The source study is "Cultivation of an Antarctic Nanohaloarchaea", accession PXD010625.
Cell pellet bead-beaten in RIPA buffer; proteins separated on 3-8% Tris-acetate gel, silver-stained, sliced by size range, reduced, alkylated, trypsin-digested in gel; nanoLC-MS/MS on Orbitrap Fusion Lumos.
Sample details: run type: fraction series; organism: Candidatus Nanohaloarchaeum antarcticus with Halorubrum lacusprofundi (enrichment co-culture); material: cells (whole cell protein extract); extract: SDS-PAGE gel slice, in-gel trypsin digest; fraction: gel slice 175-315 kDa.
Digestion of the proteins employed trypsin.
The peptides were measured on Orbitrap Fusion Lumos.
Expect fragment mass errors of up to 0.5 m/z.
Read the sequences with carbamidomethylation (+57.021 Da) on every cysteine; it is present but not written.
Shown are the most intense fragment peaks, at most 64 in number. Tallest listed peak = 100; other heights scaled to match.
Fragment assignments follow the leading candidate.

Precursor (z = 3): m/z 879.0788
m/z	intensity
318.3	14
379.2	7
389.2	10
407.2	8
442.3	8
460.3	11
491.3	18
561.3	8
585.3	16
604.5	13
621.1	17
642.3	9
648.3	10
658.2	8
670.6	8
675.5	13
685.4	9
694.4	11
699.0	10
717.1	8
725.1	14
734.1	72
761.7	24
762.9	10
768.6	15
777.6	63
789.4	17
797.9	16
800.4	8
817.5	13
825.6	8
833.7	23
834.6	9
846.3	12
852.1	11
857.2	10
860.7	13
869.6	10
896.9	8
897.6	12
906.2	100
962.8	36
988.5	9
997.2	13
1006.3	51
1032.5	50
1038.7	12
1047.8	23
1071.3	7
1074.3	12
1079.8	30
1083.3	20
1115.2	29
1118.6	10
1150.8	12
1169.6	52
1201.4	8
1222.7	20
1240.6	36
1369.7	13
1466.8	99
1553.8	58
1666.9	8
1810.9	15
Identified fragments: [(318.3, "b(3)-H2O"), (379.2, "a(4)"), (389.2, "b(4)-H2O"), (407.2, "b(4)"), (460.3, "b(5)-H2O"), (491.3, "y(4)"), (604.5, "y(5) or y(17)+++"), (621.1, "y(11)++"), (642.3, "y(18)+++"), (675.5, "y(6)"), (685.4, "y(12)++"), (694.4, "b(7)-H2O"), (725.1, "b(15)-H2O++ or y(13)-H2O++"), (734.1, "y(13)++ or b(15)++"), (768.6, "y(14)-H2O++"), (777.6, "y(14)++"), (789.4, "y(7)"), (906.2, "y(17)++"), (962.8, "y(18)++"), (997.2, "y(19)-H2O++"), (1006.3, "y(19)++"), (1032.5, "y(9)"), (1071.3, "y(20)-NH3++"), (1079.8, "y(20)++"), (1115.2, "y(21)++"), (1150.8, "y(22)++"), (1169.6, "y(10) or b(12)"), (1201.4, "y(23)++"), (1240.6, "y(11)"), (1369.7, "y(12)"), (1466.8, "y(13) or b(15)"), (1553.8, "y(14)"), (1666.9, "y(15)"), (1810.9, "y(17)")]
Candidates:
- FSTAAM(ox)SLGSISPEAHENNAIAMNR (near certain)
Mods: oxidation on M6
Precursor mass error: -0.8 ppm
Explained intensity: 72%
Backbone bonds with an ion: 15 of 24
Neutral mass: 2634.215 Da